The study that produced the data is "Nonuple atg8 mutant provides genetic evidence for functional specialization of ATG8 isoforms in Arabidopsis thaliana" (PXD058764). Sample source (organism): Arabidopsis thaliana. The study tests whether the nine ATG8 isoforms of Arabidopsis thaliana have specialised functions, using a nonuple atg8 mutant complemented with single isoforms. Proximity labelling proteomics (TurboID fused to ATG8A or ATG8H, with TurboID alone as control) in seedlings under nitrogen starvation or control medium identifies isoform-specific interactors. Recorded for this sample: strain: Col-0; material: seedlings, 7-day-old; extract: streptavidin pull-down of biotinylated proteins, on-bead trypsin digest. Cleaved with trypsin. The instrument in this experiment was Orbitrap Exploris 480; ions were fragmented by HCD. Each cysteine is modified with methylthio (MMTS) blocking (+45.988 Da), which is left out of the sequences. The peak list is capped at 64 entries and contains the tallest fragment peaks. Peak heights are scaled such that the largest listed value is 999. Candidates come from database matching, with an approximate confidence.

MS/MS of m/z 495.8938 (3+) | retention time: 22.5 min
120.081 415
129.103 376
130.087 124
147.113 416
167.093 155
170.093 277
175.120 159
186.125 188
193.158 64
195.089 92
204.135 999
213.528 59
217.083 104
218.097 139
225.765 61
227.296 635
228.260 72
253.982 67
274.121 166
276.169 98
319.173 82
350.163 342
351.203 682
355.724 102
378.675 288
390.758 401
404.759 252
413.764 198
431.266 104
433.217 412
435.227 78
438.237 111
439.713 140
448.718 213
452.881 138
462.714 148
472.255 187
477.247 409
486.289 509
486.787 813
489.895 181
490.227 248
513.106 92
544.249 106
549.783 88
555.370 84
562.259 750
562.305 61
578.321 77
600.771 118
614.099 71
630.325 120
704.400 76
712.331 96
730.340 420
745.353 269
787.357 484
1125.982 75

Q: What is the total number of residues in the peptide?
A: Residue count: 13.

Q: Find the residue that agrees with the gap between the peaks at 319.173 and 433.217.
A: Measured gap 114.044 versus residue mass 114.043: a match to asparagine (N).

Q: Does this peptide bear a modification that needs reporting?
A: The answer is no.

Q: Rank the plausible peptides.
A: ERDLTDGHENGSR
Chance of being right: 99%

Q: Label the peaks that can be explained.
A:
175.12	y1
319.17	y3
350.16	y6++
378.68	y7++
433.22	y4
452.88	y12+++
462.71	b8++
489.90	p-H2O+++
490.23	p-NH3+++
544.25	y5-H2O
562.26	y5
600.77	y11++
712.33	b6-H2O
730.34	b6
787.36	b7